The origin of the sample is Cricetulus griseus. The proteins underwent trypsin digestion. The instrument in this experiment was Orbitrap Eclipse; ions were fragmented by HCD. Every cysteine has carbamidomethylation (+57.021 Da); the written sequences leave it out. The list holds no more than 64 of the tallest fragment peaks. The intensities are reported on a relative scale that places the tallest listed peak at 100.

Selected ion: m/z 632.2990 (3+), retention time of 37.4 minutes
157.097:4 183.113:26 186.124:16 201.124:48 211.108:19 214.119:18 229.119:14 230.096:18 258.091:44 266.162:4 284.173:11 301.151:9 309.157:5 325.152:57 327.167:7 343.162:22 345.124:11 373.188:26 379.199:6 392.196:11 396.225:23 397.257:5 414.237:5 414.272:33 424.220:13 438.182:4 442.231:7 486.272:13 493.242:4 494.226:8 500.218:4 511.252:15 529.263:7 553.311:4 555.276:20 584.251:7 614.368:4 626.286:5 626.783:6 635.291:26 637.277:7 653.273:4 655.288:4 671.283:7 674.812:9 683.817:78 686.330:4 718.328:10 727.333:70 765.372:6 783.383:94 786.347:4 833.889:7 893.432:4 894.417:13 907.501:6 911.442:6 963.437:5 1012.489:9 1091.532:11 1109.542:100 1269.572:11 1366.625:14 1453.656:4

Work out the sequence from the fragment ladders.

The precursor at m/z 632.2990, charge 3+, has a neutral mass of 1893.875 Da.

y fragments, read from the C-terminus, starting with one water and one proton (19.018):
y2 284.173: +265.155 = a gap (could be H + K, in either order)
y3 397.257: +113.084 = L/I
y5 686.330: +289.073 = a gap (could be C(+57.02) + E, in either order)
y6 783.383: +97.053 = P
y7 911.442: +128.059 = Q
y8 1012.489: +101.047 = T
y9 1109.542: +97.053 = P
y10 1269.572: +160.030 = C(+57.02)
y11 1366.625: +97.053 = P
y12 1453.656: +87.031 = S
Step from the last y ion to MH+: 441.23 = residues left unassigned

We read the b series from the N-terminus, starting from a proton (1.007):
b2 229.119: +228.112 = a gap (could be D + L/I, or E + V, or M + P, in either order)
b3 343.162: +114.043 = N
b4 442.231: +99.069 = V
b5 529.263: +87.032 = S
b7 786.347: +257.084 = a gap (could be C(+57.02) + P, or E + Q, in either order)

The steps fix [228.112 Da]NVSPCPTQP[289.073 Da]L[265.155 Da], where a mass stands for residues that they leave open. L stands for leucine or isoleucine, which have the same mass.

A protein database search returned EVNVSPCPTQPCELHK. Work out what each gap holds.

228.112 Da is EV, whose residues add up to 228.111.
289.073 Da is C[Carbamidomethyl]E, whose residues add up to 289.073.
265.155 Da is HK, whose residues add up to 265.154.
Whole peptide: calculated 1893.871 Da, measured 1893.875.

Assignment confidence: secure, 99%
Ion assignments: y9 = 1109.542; y6 = 783.383; y11²⁺ = 683.817; y12²⁺ = 727.333; b3-H2O = 325.152; a2 = 201.124; int(PC) = 258.091; y10²⁺ = 635.291; b3 = 343.162; y9²⁺ = 555.276; b2-H2O = 211.108; int(PC-CO) = 230.096; int(VN) = 214.119; int(VN-CO) = 186.124; b5-H2O = 511.252; y11 = 1366.625; b2 = 229.119; b4-H2O = 424.220; y7-NH3 = 894.417; int(SPC) = 345.124; y6²⁺ = 392.196; y10 = 1269.572; y2 = 284.173; y9-H2O = 1091.532; y12-H2O²⁺ = 718.328; y8 = 1012.489; y11-H2O²⁺ = 674.812; int(NVS) = 301.151; y14²⁺ = 833.889; int(PCPTQ) = 584.251; int(PCELH) = 637.277; b4 = 442.231; int(PTQ) = 327.167; b5 = 529.263; y7 = 911.442; y6-H2O = 765.372; y10-NH3²⁺ = 626.783; int(PTQ-H2O) = 309.157; y3 = 397.257; a4 = 414.237; y7-H2O = 893.432; int(PCEL) = 500.218; y2-H2O = 266.162; y5 = 686.330; y12 = 1453.656; b7 = 786.347